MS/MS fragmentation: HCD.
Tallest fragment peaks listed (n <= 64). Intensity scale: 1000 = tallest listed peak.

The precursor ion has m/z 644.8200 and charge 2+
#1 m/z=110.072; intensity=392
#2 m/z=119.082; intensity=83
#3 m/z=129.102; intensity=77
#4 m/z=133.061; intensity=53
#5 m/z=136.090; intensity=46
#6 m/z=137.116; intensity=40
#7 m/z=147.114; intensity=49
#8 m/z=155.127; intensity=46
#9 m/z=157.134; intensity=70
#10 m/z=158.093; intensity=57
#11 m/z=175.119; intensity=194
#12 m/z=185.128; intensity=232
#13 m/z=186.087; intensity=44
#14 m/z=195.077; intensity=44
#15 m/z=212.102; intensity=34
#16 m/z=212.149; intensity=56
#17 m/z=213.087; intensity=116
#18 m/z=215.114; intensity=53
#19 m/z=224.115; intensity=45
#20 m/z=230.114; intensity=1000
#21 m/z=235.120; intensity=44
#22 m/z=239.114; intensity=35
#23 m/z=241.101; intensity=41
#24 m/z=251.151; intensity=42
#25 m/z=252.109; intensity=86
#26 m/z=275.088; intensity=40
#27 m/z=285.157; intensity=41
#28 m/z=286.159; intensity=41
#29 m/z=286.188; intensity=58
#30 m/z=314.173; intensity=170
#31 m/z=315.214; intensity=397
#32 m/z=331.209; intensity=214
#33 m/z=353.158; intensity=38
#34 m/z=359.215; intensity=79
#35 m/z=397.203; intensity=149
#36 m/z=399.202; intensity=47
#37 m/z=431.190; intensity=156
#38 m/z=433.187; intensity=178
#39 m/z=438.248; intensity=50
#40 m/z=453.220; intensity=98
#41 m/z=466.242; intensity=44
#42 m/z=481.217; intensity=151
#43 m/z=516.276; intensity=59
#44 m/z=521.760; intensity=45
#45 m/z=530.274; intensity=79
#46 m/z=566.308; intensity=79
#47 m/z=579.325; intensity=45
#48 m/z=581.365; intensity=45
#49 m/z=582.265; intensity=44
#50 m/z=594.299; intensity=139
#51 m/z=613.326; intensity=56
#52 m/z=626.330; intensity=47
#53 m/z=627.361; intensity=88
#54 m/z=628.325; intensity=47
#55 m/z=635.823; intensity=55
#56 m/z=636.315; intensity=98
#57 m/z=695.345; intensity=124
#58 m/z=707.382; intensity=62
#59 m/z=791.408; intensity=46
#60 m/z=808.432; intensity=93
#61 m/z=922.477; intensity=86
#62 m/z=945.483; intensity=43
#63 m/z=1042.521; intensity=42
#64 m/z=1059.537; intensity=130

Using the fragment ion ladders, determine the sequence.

The precursor ion at m/z 644.8200 carries charge 2+, so its neutral mass is 1287.625 Da.

The y series is read from the C-terminus and starts from water plus a proton (19.018):
y1 133.061: +114.043 = N
y ion 582.265: +449.204 = residues not identified by this step
y ion 695.345: +113.080 = L/I
y ion 945.483: +250.138 = tentatively H + L/I, order unknown
Going from the last y ion to the whole peptide (MH+): 343.15 = residues not identified by this step

b series (read from the N-terminus; start 1.007, a proton):
b2 230.114: +229.107 = tentatively Q + T, order unknown
b4 481.217: +251.103 = tentatively H + N, order unknown
b5 594.299: +113.082 = L/I
b6 707.382: +113.083 = L/I
b7 808.432: +101.050 = T
b8 922.477: +114.045 = N
b9 1059.537: +137.060 = H
Going from the last b ion to the whole peptide (MH+ minus water): 211.09 = tentatively N + P, order unknown

Across the two ladders, b 230.114 to the complement of y 945.483: 114.04 = N
Across the two ladders, b 481.217 to the complement of y 945.483: 137.06 = H
Across the two ladders, b 1059.537 to the complement of y 133.061: 97.04 = P

These steps get as far as (229.107 Da)NHLLTNHPN, leaving the gaps open. Leu and Ile weigh the same, so both are written L.

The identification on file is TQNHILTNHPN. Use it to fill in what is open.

TQ weighs 229.106, for the gap of 229.107.
The whole peptide comes to 1287.632 Da, against 1287.625 measured.

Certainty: high, 90%
Explained peaks:
mz,ion
133.061,y1
582.265,y5
695.345,y6
945.483,y8
230.114,b2
481.217,b4
594.299,b5
707.382,b6
808.432,b7
922.477,b8
1059.537,b9
530.274,b9²⁺
212.102,b2-H2O
213.087,b2-NH3
791.408,b7-NH3
521.760,b9-NH3²⁺
453.220,a4
566.308,a5
635.823,precursor-H2O²⁺
636.315,precursor-NH3²⁺
224.115,NH-CO internal
235.120,HP internal
251.151,HI internal
252.109,NH internal
353.158,TNH internal
466.242,LTNH internal
110.072,imm(H)